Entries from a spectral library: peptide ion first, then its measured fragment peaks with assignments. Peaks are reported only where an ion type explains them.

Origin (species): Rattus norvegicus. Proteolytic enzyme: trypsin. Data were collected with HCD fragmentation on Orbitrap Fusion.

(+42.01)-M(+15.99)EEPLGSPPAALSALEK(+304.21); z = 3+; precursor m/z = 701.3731
(162.059,565) (a1)
(190.054,9999) (b1)
(240.135,1240) (int. PAA)
(255.098,1848) (b2-CH4SO)
(266.150,1700) (int. PPA)
(268.166,1019) (int. PLG)
(305.215,1390) (cleaved tag)
(319.096,2030) (b2)
(337.188,4123) (int. PPAA)
(355.198,1022) (int. PLGS)
(356.146,623) (int. EEP)
(384.141,472) (b3-CH4SO)
(448.139,388) (b3)
(450.272,1222) (int. PPAAL)
(451.321,5776) (y1)
(537.304,371) (int. PPAALS)
(562.353,324) (y2-H2O)
(580.365,3466) (y2)
(650.895,302) (y10++)
(693.450,1797) (y3)
(764.485,327) (y4)
(851.517,1317) (y5)
Estimated probability: 99%

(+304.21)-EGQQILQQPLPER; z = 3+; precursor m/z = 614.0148
(175.119,6176) (y1)
(183.150,2054) (int. PL-CO)
(186.088,2008) (int. GQ)
(211.144,494) (int. PL)
(227.103,1467) (int. PE)
(242.150,804) (int. QI)
(257.125,1363) (int. QQ)
(305.215,1775) (cleaved tag)
(314.146,388) (int. GQQ)
(361.204,583) (y6-H2O++)
(384.189,4758) (y3-NH3)
(401.215,4111) (y3)
(406.263,456) (a1)
(434.258,6381) (b1)
(473.269,843) (b2-H2O)
(491.279,3357) (b2)
(514.300,1533) (y4)
(591.342,1368) (a3)
(594.325,455) (y5-NH3)
(611.352,8324) (y5)
(619.338,7714) (b3)
(719.401,2074) (a4)
(721.399,429) (y6-H2O)
(722.384,608) (y6-NH3)
(739.411,476) (y6)
(747.397,9999) (b4)
(832.482,370) (a5)
(850.443,1594) (y7-NH3)
(860.479,1896) (b5)
(867.468,2285) (y7)
(980.553,2174) (y8)
Estimated probability: 99%